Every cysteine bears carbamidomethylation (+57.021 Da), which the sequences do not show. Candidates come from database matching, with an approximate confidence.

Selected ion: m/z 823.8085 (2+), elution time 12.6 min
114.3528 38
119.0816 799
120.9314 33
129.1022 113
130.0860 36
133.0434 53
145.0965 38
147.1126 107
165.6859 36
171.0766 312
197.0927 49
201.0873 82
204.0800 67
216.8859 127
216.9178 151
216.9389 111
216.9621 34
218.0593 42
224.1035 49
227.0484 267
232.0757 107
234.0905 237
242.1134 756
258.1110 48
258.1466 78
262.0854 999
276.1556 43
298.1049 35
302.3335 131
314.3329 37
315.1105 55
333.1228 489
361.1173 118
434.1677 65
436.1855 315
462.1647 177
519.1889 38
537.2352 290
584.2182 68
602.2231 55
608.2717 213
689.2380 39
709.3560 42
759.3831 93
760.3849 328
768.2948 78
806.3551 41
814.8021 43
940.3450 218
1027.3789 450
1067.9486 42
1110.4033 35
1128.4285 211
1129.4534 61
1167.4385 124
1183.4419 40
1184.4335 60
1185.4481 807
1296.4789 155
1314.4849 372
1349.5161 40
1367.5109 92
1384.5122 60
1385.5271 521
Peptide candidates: {"TCAEGTSDGCATCEK": "almost certain, 99%"}
PTMs: only the fixed ones
Chemical formula: C60H99N19O29S3
Precursor error: +0.4 ppm
Explained intensity: 64%
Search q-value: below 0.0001
Neutral mass: 1645.602 Da
Peak identities: 129.10 -> y1-H2O, 130.09 -> y1-NH3, 133.04 -> immonium C(cam), 147.11 -> y1, 201.09 -> int. AE, 204.08 -> int. CA-CO, 218.06 -> int. GC, 232.08 -> int. CA, 234.09 -> a2, 258.15 -> y2-H2O, 262.09 -> b2, 276.16 -> y2, 315.11 -> b3-H2O, 333.12 -> b3, 361.12 -> int. CAE, 434.17 -> a4, 436.19 -> y3, 462.16 -> b4, 519.19 -> b5, 537.24 -> y4, 584.22 -> y11-H2O 2+, 602.22 -> b6-H2O, 608.27 -> y5, 768.29 -> y6, 814.80 -> prec-H2O 2+, 940.35 -> y8, 1027.38 -> y9, 1128.43 -> y10, 1167.44 -> y11-H2O, 1185.45 -> y11, 1296.48 -> y12-H2O, 1314.48 -> y12, 1367.51 -> y13-H2O, 1385.53 -> y13

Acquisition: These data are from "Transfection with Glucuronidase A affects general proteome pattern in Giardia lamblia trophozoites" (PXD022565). Sampled organism(s): Giardia duodenalis assemblage B. Digestion enzyme: trypsin. The fragmentation method was HCD, and the measurements were made on Q Exactive HF.